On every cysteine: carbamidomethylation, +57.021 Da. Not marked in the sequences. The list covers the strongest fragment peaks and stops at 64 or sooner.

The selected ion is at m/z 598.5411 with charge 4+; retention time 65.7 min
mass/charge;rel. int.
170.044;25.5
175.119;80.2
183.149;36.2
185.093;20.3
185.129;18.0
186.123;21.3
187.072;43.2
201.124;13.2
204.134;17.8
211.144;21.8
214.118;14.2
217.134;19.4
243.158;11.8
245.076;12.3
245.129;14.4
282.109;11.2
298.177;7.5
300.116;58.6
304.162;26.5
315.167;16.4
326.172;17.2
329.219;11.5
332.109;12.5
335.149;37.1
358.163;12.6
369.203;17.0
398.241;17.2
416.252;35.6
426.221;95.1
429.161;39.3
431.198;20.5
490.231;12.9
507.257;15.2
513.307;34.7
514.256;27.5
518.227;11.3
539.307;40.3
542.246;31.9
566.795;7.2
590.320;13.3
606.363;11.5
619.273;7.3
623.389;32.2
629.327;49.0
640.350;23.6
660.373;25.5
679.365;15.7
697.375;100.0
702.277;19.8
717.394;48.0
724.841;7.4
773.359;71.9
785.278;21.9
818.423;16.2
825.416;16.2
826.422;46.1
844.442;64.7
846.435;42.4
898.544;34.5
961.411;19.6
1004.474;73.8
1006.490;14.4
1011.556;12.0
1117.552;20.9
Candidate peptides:
- KVTSPFGEPSDELCFGTLGGHR (confidence 99%)
PTMs: only the fixed ones; Chemical formula: C104H159N29O34S; Monoisotopic mass: 2390.1325 Da; Share of listed intensity explained: 64%; Backbone bonds with an ion: 16 of 21; Protein match: S-methyl-5'-thioadenosine phosphorylase (mtaP, Q1CYL3); Location: 30-51
Ions assigned: y1 at 175.119; y3 at 369.203; y4 at 426.221; y5 at 539.307; y6 at 640.350; y7 at 697.375; y8 at 844.442; y9 at 1004.474; y10 at 1117.552; y13++ at 724.841; y14++ at 773.359; b3 at 329.219; b4 at 416.252; b5 at 513.307; b6 at 660.373; b7 at 717.394; b8 at 846.435; y7-H2O at 679.365; y8-H2O at 826.422; b2-NH3 at 211.144; b4-H2O at 398.241; b10-NH3++ at 507.257; internal SP at 185.093; internal GE at 187.072; internal VT at 201.124; internal PF-CO at 217.134; internal DE at 245.076; internal PF at 245.129; internal SDE at 332.109; internal DEL at 358.163; internal EPSD at 429.161; internal PSDEL at 542.246; internal PSDELC at 702.277

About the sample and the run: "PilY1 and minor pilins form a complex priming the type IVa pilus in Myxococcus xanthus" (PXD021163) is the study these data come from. Source species: Myxococcus xanthus DK 1622. Proteolysis: trypsin. Run on Q Exactive.